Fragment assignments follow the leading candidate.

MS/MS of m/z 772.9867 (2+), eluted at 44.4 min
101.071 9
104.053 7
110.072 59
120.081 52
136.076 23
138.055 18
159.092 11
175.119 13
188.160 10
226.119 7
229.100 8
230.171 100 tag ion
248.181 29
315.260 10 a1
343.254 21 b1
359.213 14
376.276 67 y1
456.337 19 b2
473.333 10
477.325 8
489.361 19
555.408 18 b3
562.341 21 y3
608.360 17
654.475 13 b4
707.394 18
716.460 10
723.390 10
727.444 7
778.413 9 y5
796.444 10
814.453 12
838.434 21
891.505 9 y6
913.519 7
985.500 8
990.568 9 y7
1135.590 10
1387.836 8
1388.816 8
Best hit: (+229.16)-ILVVITDGEK(+229.16)
Certainty: 0.99
Next best: none
Mods: a TMT 6/10/11-plex tag on the N-terminus and a TMT 6/10/11-plex tag on K10; Chemical formula: C65[13C]8H127N13[15N]2O20; Calculated mass: 1543.9591 Da; Precursor error: -0.2 ppm; Backbone bonds with an ion: 7 of 9; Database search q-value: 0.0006; Observed mass: 1543.959 Da; Order not fixed by the main ion series: T6-D7, G8-E9

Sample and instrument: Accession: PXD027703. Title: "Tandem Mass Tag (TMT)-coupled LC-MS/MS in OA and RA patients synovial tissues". The sample was taken from Homo sapiens. Recorded for this sample: run type: fraction series; material: synovial tissue; mixed groups: rheumatoid arthritis pools and osteoarthritis pools; extract: high pH reversed-phase peptide fraction. Protein digestion was performed with trypsin. Fragmentation was carried out by HCD, with Q Exactive as the instrument.